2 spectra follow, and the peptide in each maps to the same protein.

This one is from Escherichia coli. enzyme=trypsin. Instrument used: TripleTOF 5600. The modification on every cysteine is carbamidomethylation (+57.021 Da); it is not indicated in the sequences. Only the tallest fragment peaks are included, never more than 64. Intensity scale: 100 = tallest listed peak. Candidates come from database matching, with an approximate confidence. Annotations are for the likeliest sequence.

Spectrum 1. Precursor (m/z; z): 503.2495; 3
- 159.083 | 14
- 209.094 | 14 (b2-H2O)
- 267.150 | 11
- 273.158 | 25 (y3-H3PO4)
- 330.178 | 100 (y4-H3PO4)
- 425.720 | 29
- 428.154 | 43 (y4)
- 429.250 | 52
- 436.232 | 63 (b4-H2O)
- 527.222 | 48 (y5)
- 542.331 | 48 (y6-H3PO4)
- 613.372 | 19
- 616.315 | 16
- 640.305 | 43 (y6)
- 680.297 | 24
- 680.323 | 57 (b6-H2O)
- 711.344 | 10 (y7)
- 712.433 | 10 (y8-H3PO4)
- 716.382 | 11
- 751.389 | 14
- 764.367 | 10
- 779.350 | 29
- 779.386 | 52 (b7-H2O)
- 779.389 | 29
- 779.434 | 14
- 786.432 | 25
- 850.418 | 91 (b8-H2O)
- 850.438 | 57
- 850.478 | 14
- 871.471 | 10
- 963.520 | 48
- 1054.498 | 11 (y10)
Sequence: EPARPM[Oxidation]VAIVGGS[Phospho]K
Confidence in the match: confident

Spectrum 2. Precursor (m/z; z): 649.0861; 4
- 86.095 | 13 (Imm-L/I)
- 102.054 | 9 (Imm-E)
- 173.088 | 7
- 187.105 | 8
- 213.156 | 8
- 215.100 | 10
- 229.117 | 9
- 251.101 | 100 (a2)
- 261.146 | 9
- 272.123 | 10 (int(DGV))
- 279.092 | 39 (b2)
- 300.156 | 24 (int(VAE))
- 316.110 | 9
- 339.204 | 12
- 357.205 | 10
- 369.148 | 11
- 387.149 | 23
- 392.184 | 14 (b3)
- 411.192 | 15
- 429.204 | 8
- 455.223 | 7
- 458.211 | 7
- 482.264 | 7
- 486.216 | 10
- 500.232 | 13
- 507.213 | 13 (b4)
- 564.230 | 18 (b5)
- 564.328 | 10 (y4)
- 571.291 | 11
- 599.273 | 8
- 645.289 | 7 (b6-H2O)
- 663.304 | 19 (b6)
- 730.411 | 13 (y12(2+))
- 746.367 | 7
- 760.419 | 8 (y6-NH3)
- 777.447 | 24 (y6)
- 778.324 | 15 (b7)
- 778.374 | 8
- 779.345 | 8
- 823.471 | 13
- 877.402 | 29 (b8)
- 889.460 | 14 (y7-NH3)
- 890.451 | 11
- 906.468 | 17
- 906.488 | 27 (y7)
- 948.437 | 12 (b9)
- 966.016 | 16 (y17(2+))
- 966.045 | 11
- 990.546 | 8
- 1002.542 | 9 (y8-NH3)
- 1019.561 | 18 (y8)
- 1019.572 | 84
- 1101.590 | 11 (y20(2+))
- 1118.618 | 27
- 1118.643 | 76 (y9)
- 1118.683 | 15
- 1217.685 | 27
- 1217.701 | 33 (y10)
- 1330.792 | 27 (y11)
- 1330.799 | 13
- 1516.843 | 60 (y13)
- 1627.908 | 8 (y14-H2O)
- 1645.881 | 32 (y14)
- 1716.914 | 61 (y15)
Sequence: DYLDGVDVAEGELVVLENVRFNK
Confidence in the match: confident

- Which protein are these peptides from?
  Phosphoglycerate kinase (pgk, Q8XD03).

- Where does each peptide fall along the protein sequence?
  DYLDGVDVAEGELVVLENVRFNK (94-116), EPARPMVAIVGGSK (180-193).

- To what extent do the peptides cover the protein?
  covered=37; length=387 residues; coverage=10%